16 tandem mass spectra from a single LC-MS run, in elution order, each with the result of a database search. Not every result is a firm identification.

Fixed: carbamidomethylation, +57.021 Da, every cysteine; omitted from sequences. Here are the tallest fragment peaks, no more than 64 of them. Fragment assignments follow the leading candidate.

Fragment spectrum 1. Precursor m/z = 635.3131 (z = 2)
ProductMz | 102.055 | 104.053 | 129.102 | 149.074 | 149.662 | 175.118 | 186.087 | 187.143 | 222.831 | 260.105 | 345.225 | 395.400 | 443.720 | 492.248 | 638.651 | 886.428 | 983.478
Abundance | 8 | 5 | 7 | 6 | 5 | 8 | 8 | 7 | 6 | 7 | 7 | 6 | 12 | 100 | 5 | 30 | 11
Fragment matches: {"175.118": "y1 +R", "345.225": "y3 +LG", "886.428": "y10", "443.720": "y10++", "983.478": "y11 +P", "492.248": "y11++", "186.087": "b2 +AN"}
Putative IDs:
* ANTPPAGGSGDLGR	highly likely

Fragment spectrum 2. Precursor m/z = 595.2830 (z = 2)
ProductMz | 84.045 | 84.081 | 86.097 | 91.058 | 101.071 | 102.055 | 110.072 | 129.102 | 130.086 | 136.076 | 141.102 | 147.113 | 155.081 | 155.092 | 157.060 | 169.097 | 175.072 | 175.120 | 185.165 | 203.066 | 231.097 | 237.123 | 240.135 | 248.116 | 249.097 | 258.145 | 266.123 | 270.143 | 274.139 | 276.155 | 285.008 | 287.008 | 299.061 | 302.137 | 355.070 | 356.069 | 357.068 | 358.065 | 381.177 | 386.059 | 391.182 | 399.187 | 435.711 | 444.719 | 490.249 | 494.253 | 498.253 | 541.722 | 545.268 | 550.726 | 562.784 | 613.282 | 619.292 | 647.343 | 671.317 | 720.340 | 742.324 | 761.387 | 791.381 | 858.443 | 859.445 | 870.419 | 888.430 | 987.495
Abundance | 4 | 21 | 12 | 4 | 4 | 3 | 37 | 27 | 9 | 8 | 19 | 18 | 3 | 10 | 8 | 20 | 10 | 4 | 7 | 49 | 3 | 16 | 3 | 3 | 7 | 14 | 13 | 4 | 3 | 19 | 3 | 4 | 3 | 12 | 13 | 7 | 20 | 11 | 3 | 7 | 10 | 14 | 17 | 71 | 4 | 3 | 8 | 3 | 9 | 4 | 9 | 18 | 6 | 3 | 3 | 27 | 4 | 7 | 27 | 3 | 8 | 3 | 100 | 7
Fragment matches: {"147.113": "y1 +K", "276.155": "y2 +E", "391.182": "y3 +D", "490.249": "y4 +V", "619.292": "y5 +E", "720.340": "y6 +T", "791.381": "y7 +A", "888.430": "y8 +P", "444.719": "y8++", "987.495": "y9 +V", "494.253": "y9++", "203.066": "b2 +SD", "302.137": "b3 +V", "399.187": "b4 +P", "129.102": "y1-H2O", "130.086": "y1-NH3", "258.145": "y2-H2O", "870.419": "y8-H2O", "435.711": "y8-H2O++", "381.177": "b4-H2O", "175.072": "a2", "274.139": "a3", "141.102": "int. PA-CO", "169.097": "int. PA", "231.097": "int. TE", "270.143": "int. PAT", "498.253": "int. PATEV", "613.282": "int. PATEVD", "84.045": "imm(E-H2O)", "84.081": "imm(K-NH3)", "102.055": "imm(E)"}
Putative IDs:
* SDVPATEVDEK	almost certain

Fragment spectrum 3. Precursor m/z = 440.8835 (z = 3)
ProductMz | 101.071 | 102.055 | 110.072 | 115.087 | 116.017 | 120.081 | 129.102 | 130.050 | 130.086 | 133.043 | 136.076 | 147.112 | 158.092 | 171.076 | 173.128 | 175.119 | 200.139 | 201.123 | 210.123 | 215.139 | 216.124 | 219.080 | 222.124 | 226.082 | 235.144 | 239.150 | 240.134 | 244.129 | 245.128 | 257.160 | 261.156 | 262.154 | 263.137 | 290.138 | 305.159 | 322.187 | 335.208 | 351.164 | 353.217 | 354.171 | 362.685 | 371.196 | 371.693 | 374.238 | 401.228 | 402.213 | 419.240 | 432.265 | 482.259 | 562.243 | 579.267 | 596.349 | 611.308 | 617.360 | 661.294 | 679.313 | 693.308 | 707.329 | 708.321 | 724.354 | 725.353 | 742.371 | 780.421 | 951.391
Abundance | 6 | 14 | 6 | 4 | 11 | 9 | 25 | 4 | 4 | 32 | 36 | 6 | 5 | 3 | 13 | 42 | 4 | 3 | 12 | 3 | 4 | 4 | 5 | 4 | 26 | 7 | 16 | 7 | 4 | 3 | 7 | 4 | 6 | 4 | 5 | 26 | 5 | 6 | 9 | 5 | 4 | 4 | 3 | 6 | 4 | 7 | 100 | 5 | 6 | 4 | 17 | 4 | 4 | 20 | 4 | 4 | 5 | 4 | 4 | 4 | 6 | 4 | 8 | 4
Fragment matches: {"175.119": "y1 +R", "322.187": "y2 +F", "419.240": "y3 +P", "210.123": "y3++", "579.267": "y4 +C", "290.138": "y4++", "693.308": "y5 +N", "951.391": "y7 +EE", "257.160": "b2 +QK", "742.371": "b6", "371.693": "b6++", "158.092": "y1-NH3", "305.159": "y2-NH3", "401.228": "y3-H2O", "402.213": "y3-NH3", "562.243": "y4-NH3", "239.150": "b2-H2O", "240.134": "b2-NH3", "120.081": "b2-H2O++", "353.217": "b3-NH3", "482.259": "b4-NH3", "611.308": "b5-NH3", "724.354": "b6-H2O", "725.353": "b6-NH3", "362.685": "b6-H2O++", "101.071": "a1", "245.128": "int. PF", "102.055": "imm(E)", "133.043": "imm(C(cam))"}
Putative IDs:
* QKIEENCPFR	almost certain

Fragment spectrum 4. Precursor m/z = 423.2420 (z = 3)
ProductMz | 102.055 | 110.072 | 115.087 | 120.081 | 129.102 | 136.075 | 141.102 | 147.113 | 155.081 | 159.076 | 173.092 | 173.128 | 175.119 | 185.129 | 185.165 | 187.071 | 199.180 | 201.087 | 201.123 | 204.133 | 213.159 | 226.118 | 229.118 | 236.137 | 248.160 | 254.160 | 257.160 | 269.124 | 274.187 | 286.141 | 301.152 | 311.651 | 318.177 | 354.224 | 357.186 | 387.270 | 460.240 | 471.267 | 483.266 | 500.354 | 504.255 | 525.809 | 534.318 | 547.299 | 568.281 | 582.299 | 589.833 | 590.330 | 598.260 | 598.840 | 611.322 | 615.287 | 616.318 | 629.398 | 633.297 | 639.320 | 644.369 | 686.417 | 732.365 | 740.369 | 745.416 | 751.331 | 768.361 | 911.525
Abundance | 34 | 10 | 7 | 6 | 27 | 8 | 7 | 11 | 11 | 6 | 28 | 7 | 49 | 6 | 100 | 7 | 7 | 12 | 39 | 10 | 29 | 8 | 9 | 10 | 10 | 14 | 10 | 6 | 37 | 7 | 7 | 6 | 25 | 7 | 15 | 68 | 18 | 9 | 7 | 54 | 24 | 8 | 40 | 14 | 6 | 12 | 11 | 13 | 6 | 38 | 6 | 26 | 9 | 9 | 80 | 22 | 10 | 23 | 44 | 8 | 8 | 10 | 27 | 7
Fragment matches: {"175.119": "y1 +R", "274.187": "y2 +V", "387.270": "y3 +L", "500.354": "y4 +L", "629.398": "y5 +E", "686.417": "y6 +G", "911.525": "y8 +PQ", "534.318": "y9++ +R", "598.840": "y10++ +E", "201.087": "b2 +AE", "357.186": "b3 +R", "582.299": "b5 +PQ", "639.320": "b6 +G", "768.361": "b7 +E", "547.299": "b10++ +LLV", "257.160": "y2-NH3", "525.809": "y9-NH3++", "589.833": "y10-H2O++", "590.330": "y10-NH3++", "311.651": "b6-NH3++", "751.331": "b7-NH3", "173.092": "a2", "611.322": "a6", "740.369": "a7", "159.076": "int. GE-CO", "185.165": "int. LV-CO", "187.071": "int. GE", "213.159": "int. LV", "226.118": "int. PQ", "254.160": "int. RP", "102.055": "imm(E)"}
Putative IDs:
* AERPQGELLVR	almost certain

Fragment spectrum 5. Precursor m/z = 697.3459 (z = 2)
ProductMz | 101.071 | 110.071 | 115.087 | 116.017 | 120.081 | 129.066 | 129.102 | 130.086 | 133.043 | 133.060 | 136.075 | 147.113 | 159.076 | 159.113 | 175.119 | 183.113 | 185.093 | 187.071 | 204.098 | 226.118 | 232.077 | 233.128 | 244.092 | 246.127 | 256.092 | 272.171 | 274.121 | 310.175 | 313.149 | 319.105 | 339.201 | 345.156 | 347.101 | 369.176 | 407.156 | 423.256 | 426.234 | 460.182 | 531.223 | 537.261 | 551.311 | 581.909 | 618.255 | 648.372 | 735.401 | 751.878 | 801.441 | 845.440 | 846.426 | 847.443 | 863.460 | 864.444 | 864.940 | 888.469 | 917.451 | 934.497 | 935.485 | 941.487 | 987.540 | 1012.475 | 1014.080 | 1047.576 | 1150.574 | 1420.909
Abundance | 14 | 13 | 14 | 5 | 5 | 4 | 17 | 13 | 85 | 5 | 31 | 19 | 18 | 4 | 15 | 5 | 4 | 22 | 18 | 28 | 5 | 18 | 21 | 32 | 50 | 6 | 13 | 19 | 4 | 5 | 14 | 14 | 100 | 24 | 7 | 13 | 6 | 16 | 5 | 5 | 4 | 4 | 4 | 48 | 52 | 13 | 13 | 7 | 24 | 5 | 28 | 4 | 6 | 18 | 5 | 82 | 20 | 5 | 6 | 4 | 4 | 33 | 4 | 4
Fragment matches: {"147.113": "y1 +K", "310.175": "y2 +Y", "423.256": "y3 +L", "551.311": "y4 +Q", "648.372": "y5 +P", "735.401": "y6 +S", "863.460": "y7 +Q", "934.497": "y8 +A", "1047.576": "y9 +L", "187.071": "b2 +DA", "347.101": "b3 +C", "460.182": "b4 +L", "531.223": "b5 +A", "129.102": "y1-H2O", "130.086": "y1-NH3", "845.440": "y7-H2O", "846.426": "y7-NH3", "159.076": "a2", "319.105": "a3", "185.093": "int. SP", "226.118": "int. PQ", "232.077": "int. AC", "246.127": "int. CL-CO", "274.121": "int. CL", "313.149": "int. QSP", "339.201": "int. PQL", "345.156": "int. ACL", "426.234": "int. SPQL", "101.071": "imm(Q)", "133.043": "imm(C(cam))", "136.075": "imm(Y)"}
Putative IDs:
* DACLAQSPQLYK	almost certain

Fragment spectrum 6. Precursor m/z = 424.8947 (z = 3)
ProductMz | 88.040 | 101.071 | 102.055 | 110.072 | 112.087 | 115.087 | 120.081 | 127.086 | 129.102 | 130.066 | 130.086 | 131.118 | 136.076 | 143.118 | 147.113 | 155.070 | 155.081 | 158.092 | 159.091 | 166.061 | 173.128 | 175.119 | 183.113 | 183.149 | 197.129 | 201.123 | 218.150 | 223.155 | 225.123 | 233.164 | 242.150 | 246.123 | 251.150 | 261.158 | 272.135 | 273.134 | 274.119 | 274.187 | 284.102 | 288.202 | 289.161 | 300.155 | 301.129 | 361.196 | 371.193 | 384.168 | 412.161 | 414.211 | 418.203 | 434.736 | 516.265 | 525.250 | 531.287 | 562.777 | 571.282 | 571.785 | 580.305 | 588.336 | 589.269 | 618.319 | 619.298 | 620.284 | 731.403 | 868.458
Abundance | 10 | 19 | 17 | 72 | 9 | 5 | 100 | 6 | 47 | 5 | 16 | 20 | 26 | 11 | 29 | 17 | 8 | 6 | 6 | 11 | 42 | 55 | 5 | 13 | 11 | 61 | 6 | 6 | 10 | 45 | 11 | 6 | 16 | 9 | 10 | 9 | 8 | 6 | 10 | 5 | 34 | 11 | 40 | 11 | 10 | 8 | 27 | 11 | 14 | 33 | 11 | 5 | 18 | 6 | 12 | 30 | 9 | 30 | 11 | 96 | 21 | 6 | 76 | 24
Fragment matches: {"175.119": "y1 +R", "289.161": "y2 +N", "418.203": "y3 +E", "531.287": "y4 +L", "618.319": "y5 +S", "731.403": "y6 +L", "868.458": "y7 +H", "434.736": "y7++", "516.265": "y8++ +Y", "242.150": "b2 +LQ", "158.092": "y1-NH3", "272.135": "y2-NH3", "571.785": "y9-NH3++", "225.123": "b2-NH3", "525.250": "b4-NH3", "173.128": "int. LS-CO", "183.113": "int. LS-H2O", "201.123": "int. LS", "223.155": "int. HL-CO", "251.150": "int. HL", "273.134": "int. YH-CO", "301.129": "int. YH", "414.211": "int. YHL", "101.071": "imm(Q)", "102.055": "imm(E)", "110.072": "imm(H)", "112.087": "imm(R-NH3)", "136.076": "imm(Y)"}
Putative IDs:
* LQYHLSLENR	almost certain

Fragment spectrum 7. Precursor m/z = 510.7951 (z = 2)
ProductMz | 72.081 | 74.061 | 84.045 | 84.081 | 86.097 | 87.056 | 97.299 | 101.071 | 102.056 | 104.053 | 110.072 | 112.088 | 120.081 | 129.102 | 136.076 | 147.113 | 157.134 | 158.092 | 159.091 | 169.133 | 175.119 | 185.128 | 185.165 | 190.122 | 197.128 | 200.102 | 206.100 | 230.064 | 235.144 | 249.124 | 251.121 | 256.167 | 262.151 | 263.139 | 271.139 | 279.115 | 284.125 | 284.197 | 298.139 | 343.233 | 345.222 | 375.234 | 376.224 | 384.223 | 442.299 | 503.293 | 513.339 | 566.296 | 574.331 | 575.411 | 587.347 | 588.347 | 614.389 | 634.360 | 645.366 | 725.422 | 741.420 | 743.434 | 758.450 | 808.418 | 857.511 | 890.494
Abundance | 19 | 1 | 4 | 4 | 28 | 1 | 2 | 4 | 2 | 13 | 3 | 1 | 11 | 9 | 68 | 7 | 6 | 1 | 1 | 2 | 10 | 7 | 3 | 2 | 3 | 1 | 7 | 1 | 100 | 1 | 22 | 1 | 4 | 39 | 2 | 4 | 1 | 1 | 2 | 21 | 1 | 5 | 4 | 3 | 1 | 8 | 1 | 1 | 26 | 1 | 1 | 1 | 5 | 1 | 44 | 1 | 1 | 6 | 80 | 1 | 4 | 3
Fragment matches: {"175.119": "y1 +R", "262.151": "y2 +S", "375.234": "y3 +L", "503.293": "y4 +Q", "574.331": "y5 +A", "645.366": "y6 +A", "758.450": "y7 +L", "857.511": "y8 +V", "263.139": "b2 +YV", "376.224": "b3 +L", "158.092": "y1-NH3", "235.144": "a2", "157.134": "int. LA-CO", "185.128": "int. LA", "200.102": "int. AQ", "256.167": "int. LAA", "271.139": "int. AAQ", "284.197": "int. VLA", "384.223": "int. LAAQ", "72.081": "imm(V)", "84.045": "imm(Q-NH3)", "86.097": "imm(L/I)", "101.071": "imm(Q)", "112.088": "imm(R-NH3)", "136.076": "imm(Y)"}
Putative IDs:
* YVLAAQLSR	almost certain
Further peaks fit a co-eluting peptide: MFETAVPVK/2 at m/z 511.27, with y1 147.113, b2 279.115, y3 343.233, y4 442.299, y5 513.339, y6 614.389, y7 743.434, y8 890.494

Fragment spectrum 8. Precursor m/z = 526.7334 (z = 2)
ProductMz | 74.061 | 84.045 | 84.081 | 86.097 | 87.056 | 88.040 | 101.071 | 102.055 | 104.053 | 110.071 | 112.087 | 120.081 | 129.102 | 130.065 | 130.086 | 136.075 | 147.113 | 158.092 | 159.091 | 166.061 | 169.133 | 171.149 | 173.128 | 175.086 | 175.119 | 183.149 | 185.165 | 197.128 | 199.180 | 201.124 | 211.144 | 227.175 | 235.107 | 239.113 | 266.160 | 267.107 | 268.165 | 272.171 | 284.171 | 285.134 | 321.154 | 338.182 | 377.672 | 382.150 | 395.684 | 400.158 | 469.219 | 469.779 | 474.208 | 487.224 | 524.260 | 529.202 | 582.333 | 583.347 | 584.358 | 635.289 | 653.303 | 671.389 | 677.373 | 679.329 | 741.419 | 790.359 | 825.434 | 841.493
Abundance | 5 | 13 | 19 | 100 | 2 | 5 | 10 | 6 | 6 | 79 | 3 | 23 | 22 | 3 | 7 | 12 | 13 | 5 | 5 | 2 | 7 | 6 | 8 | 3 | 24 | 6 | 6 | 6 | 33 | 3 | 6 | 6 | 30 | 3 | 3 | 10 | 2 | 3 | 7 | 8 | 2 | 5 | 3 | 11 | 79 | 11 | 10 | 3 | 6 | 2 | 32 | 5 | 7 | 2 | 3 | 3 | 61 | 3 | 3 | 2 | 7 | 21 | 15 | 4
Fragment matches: {"175.119": "y1 +R", "338.182": "y2 +Y", "524.260": "y3 +W", "653.303": "y4 +E", "790.359": "y5 +H", "395.684": "y5++", "469.219": "y6++ +F", "400.158": "b3 +DFH", "529.202": "b4 +E", "158.092": "y1-NH3", "321.154": "y2-NH3", "635.289": "y4-H2O", "382.150": "b3-H2O", "88.040": "a1", "235.107": "a2", "239.113": "int. HE-CO", "267.107": "int. HE", "285.134": "int. FH", "84.045": "imm(E-H2O)", "102.055": "imm(E)", "110.071": "imm(H)", "112.087": "imm(R-NH3)", "120.081": "imm(F)", "136.075": "imm(Y)", "159.091": "imm(W)"}
Putative IDs:
* DFHEWYR	almost certain

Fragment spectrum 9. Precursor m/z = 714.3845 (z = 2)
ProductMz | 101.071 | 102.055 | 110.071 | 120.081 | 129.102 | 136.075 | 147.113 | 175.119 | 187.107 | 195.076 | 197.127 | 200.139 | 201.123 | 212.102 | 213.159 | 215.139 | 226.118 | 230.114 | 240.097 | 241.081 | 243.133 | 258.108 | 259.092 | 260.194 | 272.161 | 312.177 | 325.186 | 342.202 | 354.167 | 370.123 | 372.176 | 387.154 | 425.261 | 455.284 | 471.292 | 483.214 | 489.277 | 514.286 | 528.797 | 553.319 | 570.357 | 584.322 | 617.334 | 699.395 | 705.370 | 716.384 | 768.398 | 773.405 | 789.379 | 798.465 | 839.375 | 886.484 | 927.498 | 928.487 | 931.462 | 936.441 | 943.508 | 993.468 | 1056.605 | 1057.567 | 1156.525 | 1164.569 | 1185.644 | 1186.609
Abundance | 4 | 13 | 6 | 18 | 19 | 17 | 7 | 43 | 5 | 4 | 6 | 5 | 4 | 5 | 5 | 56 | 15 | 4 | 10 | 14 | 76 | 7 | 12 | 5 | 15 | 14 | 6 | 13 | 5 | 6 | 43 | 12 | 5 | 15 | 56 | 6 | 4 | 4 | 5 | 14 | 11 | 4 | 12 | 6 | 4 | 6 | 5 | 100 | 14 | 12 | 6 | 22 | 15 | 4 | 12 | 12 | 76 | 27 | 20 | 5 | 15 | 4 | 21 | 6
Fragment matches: {"175.119": "y1 +R", "312.177": "y2 +H", "425.261": "y3 +L", "553.319": "y4 +Q", "716.384": "y5 +Y", "773.405": "y6 +G", "886.484": "y7 +I", "943.508": "y8 +G", "528.797": "y9++ +L", "1185.644": "y10 +E", "243.133": "b2 +LE", "372.176": "b3 +E", "584.322": "y10-H2O++", "354.167": "b3-H2O", "215.139": "a2", "241.081": "int. EE-H2O", "259.092": "int. EE", "101.071": "imm(Q)", "102.055": "imm(E)", "110.071": "imm(H)", "136.075": "imm(Y)"}
Putative IDs:
* LEELGIGYQLHR	almost certain

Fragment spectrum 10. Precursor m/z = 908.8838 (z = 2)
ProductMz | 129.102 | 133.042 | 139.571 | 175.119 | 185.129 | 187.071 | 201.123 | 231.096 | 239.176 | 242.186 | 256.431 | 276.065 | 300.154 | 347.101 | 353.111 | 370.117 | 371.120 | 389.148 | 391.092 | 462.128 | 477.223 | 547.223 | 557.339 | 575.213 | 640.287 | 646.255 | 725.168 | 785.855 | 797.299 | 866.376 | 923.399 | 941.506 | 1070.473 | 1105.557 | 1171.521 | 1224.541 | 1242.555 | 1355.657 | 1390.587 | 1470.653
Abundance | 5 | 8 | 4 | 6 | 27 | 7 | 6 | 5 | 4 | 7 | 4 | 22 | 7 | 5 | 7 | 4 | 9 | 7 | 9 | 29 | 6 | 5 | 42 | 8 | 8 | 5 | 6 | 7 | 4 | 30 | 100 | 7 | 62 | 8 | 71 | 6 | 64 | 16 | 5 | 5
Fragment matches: {"175.119": "y1 +R", "477.223": "y4 +CAA", "640.287": "y5 +Y", "866.376": "y7 +PE", "923.399": "y8 +G", "1070.473": "y9 +F", "1171.521": "y10 +T", "1242.555": "y11 +A", "187.071": "b2 +AD", "347.101": "b3 +C", "462.128": "b4 +D", "575.213": "b5 +L", "646.255": "b6 +A", "1224.541": "y11-H2O", "185.129": "int. LA", "276.065": "int. DC", "300.154": "int. DLA", "389.148": "int. CDL", "391.092": "int. DCD", "133.042": "imm(C(cam))"}
Putative IDs:
* ADCDLATFGPEYCAAR	almost certain

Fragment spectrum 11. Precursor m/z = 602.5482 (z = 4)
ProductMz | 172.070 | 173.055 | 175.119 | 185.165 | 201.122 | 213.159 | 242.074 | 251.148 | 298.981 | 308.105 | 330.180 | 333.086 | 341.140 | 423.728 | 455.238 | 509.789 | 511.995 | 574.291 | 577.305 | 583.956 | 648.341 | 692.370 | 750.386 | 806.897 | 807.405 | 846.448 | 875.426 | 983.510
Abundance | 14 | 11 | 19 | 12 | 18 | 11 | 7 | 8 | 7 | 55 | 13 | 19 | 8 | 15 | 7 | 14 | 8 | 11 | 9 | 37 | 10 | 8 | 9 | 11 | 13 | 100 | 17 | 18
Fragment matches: {"175.119": "y1 +R", "577.305": "y5", "648.341": "y6 +A", "846.448": "y8 +PT", "423.728": "y8++", "983.510": "y9 +H", "806.897": "y14++", "875.426": "y15++ +H", "583.956": "y15+++", "692.370": "y18+++ +VLL", "173.055": "b2 +DG", "333.086": "b3 +C", "185.165": "int. VL-CO", "213.159": "int. VL", "251.148": "int. LH", "807.405": "y14++ iso1"}
Putative IDs:
* DGCVLLHEMQIQHPTASMIAR	highly likely

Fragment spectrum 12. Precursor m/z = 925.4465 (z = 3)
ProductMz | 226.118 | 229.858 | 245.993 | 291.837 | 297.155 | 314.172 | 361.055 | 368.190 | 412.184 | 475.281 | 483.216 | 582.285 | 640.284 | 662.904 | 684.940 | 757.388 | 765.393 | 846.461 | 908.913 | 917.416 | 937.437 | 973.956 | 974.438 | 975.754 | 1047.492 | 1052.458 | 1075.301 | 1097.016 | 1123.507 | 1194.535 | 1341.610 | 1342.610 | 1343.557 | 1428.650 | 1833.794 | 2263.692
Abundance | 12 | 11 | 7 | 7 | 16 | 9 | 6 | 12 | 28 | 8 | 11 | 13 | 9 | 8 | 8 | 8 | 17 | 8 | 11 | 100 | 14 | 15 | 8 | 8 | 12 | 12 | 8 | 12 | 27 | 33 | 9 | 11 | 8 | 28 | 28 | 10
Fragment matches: {"765.393": "y7", "937.437": "y9 +GD", "1052.458": "y10 +D", "1123.507": "y11 +A", "1194.535": "y12 +A", "1341.610": "y13 +F", "1428.650": "y14 +S", "1833.794": "y18", "917.416": "y18++", "973.956": "y19++ +L", "1047.492": "y20++ +F", "1097.016": "y21++ +V", "297.155": "b3 +APQ", "368.190": "b4 +A", "483.216": "b5 +D", "582.285": "b6 +V", "908.913": "y18-NH3++", "226.118": "int. PQ", "314.172": "int. DVV", "412.184": "int. PQAD", "640.284": "int. PGNHSF", "1342.610": "y13 iso1"}
Putative IDs:
* APQADVVFLPGNHSFAADGDSTAMISR	almost certain

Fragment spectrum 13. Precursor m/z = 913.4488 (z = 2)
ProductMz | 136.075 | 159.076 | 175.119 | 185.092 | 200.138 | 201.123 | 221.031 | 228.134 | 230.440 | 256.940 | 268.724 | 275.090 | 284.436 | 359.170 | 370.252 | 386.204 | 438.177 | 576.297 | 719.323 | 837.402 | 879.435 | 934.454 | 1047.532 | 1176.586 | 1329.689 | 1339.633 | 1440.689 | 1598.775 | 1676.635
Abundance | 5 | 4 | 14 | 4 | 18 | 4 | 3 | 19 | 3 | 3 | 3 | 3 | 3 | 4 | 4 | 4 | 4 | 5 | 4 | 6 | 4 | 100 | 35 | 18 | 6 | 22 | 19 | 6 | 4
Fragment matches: {"175.119": "y1 +R", "576.297": "y5", "837.402": "y7 +FN", "934.454": "y8 +P", "1047.532": "y9 +L", "1176.586": "y10 +E", "1339.633": "y11 +Y", "1440.689": "y12 +T", "1598.775": "y14 +GT", "228.134": "b2 +NL", "386.204": "b4 +GT", "200.138": "a2", "159.076": "int. GT", "359.170": "int. PFN", "136.075": "imm(Y)"}
Putative IDs:
* NLGTTYELPFNAACVR	almost certain

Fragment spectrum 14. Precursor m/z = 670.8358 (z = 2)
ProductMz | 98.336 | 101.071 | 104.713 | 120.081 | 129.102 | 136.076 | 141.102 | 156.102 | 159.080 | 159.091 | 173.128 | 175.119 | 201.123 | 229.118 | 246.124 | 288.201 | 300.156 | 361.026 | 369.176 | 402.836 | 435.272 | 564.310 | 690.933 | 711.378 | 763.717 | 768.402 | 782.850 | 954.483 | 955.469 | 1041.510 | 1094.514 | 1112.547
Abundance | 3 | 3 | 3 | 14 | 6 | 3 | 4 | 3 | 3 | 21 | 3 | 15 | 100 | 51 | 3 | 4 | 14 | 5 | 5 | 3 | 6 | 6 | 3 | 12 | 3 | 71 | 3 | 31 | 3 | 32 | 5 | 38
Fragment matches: {"175.119": "y1 +R", "288.201": "y2 +L", "435.272": "y3 +F", "564.310": "y4 +E", "711.378": "y5 +F", "768.402": "y6 +G", "954.483": "y7 +W", "1041.510": "y8 +S", "1112.547": "y9 +A", "229.118": "b2 +DI", "300.156": "b3 +A", "369.176": "b4-H2O", "201.123": "a2", "120.081": "imm(F)", "159.091": "imm(W)"}
Putative IDs:
* DIASWGFEFLR	almost certain

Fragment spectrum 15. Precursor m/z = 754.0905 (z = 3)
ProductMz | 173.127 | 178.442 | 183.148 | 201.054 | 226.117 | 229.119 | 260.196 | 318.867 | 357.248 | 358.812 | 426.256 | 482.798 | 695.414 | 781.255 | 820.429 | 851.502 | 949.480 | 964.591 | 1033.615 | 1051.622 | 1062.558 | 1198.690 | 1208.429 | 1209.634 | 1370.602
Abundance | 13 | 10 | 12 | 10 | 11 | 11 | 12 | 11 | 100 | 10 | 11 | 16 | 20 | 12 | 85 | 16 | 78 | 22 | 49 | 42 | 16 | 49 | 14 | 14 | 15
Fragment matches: {"260.196": "y2 +IK", "357.248": "y3 +P", "820.429": "y7", "949.480": "y8 +E", "1062.558": "y9 +I", "1209.634": "y10 +F", "695.414": "b6", "851.502": "b8 +VG", "426.256": "b8++", "964.591": "b9 +L", "482.798": "b9++", "1051.622": "b10 +S", "1198.690": "b11 +F", "1033.615": "b10-H2O", "173.127": "a2", "226.117": "int. PQ"}
Putative IDs:
* SLLRPQVGLSFIEGFMQPIK	highly likely

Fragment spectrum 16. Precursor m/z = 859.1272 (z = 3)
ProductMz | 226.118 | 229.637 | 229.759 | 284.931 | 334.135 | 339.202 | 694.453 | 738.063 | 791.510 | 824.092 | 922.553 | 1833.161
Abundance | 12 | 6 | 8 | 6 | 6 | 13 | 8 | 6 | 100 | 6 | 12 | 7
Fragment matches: {"694.453": "y6", "791.510": "y7 +P", "922.553": "y8 +M", "226.118": "int. PQ", "339.202": "int. PQL"}
Putative IDs:
* DMPLDEFSPAVPQLLMPPVPILR	about even

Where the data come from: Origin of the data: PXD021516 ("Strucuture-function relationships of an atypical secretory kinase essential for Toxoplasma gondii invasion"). Sample species: Toxoplasma gondii GT1. Toxoplasma gondii tachyzoites with the rhoptry kinase RON13 knocked down were compared with parental parasites. RON4 was immunoprecipitated and analysed by mass spectrometry to study the RON complex. The study aims to show how RON13 affects phosphorylation and invasion. Cleaved with trypsin. Measured on Q Exactive Plus.